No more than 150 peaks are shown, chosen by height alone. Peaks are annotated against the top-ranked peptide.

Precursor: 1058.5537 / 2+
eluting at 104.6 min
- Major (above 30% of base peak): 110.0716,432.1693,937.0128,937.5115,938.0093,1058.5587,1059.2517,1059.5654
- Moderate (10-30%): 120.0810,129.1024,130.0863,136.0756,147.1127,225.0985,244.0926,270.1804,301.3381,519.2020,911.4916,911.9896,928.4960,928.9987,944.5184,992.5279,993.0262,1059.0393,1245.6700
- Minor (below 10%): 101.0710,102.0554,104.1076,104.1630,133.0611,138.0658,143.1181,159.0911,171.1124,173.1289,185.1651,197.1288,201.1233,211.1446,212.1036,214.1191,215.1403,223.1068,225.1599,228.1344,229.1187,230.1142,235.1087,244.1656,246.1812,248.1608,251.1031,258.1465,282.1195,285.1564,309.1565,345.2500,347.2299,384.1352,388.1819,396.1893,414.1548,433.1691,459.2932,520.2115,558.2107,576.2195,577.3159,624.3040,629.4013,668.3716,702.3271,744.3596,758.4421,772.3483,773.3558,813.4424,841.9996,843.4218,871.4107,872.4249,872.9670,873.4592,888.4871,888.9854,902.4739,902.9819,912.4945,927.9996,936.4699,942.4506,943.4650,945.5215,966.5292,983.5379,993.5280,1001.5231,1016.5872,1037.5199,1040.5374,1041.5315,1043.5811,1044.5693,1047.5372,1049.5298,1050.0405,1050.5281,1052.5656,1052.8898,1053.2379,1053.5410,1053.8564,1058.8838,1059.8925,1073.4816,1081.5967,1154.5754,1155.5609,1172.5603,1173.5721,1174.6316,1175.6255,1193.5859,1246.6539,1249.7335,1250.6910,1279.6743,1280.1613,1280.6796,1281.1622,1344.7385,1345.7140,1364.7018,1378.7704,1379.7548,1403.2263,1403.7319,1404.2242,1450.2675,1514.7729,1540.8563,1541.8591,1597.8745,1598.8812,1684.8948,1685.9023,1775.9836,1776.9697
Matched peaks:
147.1127	y(1)
248.1608	y(2)
668.3716	y(5)
966.5292	y(8)
1249.7335	y(11)
1378.7704	y(12)
888.4871	y(16)^2
937.0128	y(17)^2
244.0926	b(2)
129.1024	y(1)-H2O
130.0863	y(1)-NH3
927.9996	y(17)-H2O^2
928.4960	y(17)-NH3^2
992.5279	y(18)-NH3^2
1058.5587	precursor^2
309.1565	internal-PPN
396.1893	internal-PPNS
101.0710	immonium Q
102.0554	immonium E
136.0756	immonium Y
888.9854	y(16)^2 13C
928.9987	y(17)-NH3^2 13C
937.5115	y(17)^2 13C
938.0093	y(17)^2 13C2
993.0262	y(18)-NH3^2 13C
993.5280	y(18)-NH3^2 13C2
Top hit: DQPPNSVEGLLNALRYTTK - 0.90
Calculated monoisotopic mass: 2115.0960 Da
Precursor mass error: -1.5 ppm
Cleavages seen: 8 of 18
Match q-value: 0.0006
Protein match: CYFIP-related Rac1 interactor B (Cyrib, Q921M7)
Location: 290-308
Taxon: Mus musculus

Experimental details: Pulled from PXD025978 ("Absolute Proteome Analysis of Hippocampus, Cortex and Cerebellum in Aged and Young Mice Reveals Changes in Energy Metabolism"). This one is from Mus musculus. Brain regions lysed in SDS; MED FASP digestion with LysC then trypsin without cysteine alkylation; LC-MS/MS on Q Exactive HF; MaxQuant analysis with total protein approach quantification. Sample details: strain: C57BL/10J; extract: SDS lysate, MED FASP LysC and trypsin digest. Digested with trypsin. Spectra from Q Exactive HF, fragmentation method HCD.